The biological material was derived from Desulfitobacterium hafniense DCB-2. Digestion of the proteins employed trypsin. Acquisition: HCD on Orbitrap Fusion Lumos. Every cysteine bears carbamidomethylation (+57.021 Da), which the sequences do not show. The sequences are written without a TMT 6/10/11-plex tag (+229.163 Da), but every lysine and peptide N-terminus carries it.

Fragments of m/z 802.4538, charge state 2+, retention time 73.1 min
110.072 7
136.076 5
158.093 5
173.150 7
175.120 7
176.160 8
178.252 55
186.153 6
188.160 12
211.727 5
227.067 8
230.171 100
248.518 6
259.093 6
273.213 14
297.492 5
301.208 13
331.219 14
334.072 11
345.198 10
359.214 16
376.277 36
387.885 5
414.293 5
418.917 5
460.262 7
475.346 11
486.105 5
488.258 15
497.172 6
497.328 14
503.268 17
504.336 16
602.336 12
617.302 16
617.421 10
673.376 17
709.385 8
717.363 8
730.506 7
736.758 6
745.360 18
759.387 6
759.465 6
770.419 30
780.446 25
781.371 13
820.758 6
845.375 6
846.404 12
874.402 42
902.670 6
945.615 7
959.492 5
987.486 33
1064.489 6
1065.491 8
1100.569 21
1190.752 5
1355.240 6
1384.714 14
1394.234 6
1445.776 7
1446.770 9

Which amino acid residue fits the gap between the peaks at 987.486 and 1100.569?
Taking the difference yields 113.083, in agreement with leucine or isoleucine (L/I), residue mass 113.084.

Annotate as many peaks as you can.
y1 = 376.277, y2 = 504.336, y3 = 617.421, y4 = 730.506, b1 = 359.214, b2 = 488.258, b3 = 617.302, b4 = 745.360, b5 = 874.402, b6 = 987.486, b7 = 1100.569, a1 = 331.219, a2 = 460.262, a4 = 717.363, a5 = 846.404, a6 = 959.492, intact tag = 230.171

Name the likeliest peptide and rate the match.
EEEQELIQK 0.99

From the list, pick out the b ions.
b1, b2, b3, b4, b5, b6 and b7.